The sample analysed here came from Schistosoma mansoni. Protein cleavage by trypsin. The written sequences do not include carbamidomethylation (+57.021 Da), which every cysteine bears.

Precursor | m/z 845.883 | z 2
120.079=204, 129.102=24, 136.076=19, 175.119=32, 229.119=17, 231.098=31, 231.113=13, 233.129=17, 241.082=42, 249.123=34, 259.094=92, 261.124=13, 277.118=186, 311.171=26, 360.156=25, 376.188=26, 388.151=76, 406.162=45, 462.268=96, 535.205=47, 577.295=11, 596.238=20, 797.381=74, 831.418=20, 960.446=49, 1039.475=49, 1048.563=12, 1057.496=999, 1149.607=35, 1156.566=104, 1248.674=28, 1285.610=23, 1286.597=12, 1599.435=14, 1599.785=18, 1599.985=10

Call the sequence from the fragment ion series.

A precursor at m/z 845.883 with charge 2+ means a neutral mass of 1689.751 Da.

y series, reading in from the C-terminus, initial value water plus a proton (19.018):
y1 175.119: +156.101 = R
y ion 462.268: +287.149 = a gap that could be M + R
y ion 577.295: +115.027 = D
y ion 797.381: +220.086 = a gap that could be G + Y
y ion 960.446: +163.065 = Y
y ion 1057.496: +97.050 = P
y ion 1156.566: +99.070 = V
y ion 1285.610: +129.044 = E
What is left from the last y ion to MH+: 405.15 = a gap, not read here

Start at 1.007 (a proton) and follow the b series from the N-terminus:
b2 259.094: +258.087 = perhaps E + E
b3 406.162: +147.068 = F
b4 535.205: +129.043 = E

These steps get as far as <258.087>FEVPY<220.086>D<287.149>R, leaving the gaps open.

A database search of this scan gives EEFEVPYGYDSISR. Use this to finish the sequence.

258.087 Da is EE, whose residues add up to 258.085.
220.086 Da is GY, whose residues add up to 220.085.
287.149 Da is SIS, whose residues add up to 287.148.
Peptide mass: 1689.752 Da (calculated).

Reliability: 99%
What each peak is:
120.079 → imm F
136.076 → imm Y
175.119 → y1
229.119 → internal EV
231.098 → a2
233.129 → internal PY-CO
241.082 → b2-H2O
249.123 → internal EF-CO
259.094 → b2
261.124 → internal PY
277.118 → internal EF
376.188 → internal FEV
388.151 → b3-H2O
406.162 → b3
462.268 → y4
535.205 → b4
577.295 → y5
596.238 → internal PYGYD
797.381 → y7
960.446 → y8
1057.496 → y9
1156.566 → y10
1285.610 → y11